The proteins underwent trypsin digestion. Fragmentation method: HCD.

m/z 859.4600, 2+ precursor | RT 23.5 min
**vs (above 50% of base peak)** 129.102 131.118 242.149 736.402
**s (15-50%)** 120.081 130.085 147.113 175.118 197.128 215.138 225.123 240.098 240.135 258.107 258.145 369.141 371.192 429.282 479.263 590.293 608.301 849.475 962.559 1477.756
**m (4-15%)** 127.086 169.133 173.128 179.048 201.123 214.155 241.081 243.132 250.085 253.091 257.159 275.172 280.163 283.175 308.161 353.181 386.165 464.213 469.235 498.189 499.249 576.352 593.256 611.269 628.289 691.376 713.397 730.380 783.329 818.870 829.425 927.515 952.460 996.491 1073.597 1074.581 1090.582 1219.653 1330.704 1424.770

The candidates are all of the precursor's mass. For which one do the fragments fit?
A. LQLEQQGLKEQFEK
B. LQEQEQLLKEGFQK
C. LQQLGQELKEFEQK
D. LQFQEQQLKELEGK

Best fit: B
For the b and y ions, the match counts are 2 for A, 12 for B, 3 for C and 2 for D.

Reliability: firm, 99%
Annotation: 147.113: y1 +K, 275.172: y2 +Q, 479.263: y4 +GF, 608.301: y5 +E, 736.402: y6 +K, 849.475: y7 +L, 962.559: y8 +L, 1219.653: y10 +EQ, 242.149: b2 +LQ, 371.192: b3 +E, 499.249: b4 +Q, 628.289: b5 +E, 129.102: y1-H2O, 130.085: y1-NH3, 257.159: y2-H2O, 258.145: y2-NH3, 590.293: y5-H2O, 1073.597: y9-NH3, 1330.704: y11-NH3, 730.380: y12-NH3^2, 225.123: b2-NH3, 353.181: b3-H2O, 611.269: b5-NH3, 214.155: a2, 240.098: QE-H2O internal, 258.107: QE internal, 386.165: QEQ internal, 120.081: Imm-F